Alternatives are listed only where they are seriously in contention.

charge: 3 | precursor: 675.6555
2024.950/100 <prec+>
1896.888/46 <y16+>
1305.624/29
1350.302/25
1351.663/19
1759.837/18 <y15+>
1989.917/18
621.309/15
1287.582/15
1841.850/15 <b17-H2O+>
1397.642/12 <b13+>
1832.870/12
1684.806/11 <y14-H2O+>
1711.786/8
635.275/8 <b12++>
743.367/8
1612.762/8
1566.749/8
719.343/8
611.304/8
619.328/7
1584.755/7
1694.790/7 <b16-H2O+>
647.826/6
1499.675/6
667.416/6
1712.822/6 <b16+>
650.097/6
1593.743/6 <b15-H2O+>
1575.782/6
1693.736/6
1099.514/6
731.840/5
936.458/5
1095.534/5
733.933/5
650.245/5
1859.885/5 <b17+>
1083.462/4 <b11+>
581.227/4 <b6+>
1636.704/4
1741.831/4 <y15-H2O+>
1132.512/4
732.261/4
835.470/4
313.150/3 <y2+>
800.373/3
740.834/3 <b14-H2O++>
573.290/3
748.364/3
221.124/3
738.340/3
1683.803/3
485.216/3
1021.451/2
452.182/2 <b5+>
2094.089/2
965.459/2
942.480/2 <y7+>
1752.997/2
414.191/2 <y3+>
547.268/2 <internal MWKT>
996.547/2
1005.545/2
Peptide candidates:
1. GAHGEEGSARMWKTLTFF | 99%
Formula: C91H133N25O26S
Calculated monoisotopic mass: 2023.9574 Da
Precursor mass error: -6.3 ppm
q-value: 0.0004
Protein match: Cytochrome c oxidase subunit 6A1, mitochondrial (COX6A1, P12074)
Position in protein: 27-44
Neutral mass: 2023.945 Da
Stretches of unproven order: G1-A2, G4-E5, G7-M11, T14-L15

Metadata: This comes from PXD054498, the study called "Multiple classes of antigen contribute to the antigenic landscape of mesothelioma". Organism: Homo sapiens. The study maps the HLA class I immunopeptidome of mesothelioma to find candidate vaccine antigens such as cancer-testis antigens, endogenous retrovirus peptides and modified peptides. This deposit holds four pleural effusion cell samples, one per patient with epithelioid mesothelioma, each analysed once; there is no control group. Recorded for this sample: material: pleural effusion cells; clinical group: epithelioid malignant pleural mesothelioma; extract: HLA class I peptides (W6/32 immunoprecipitation). Prep note: protease digestion skipped. The spectra were recorded on Bruker Daltonics timsTOF series.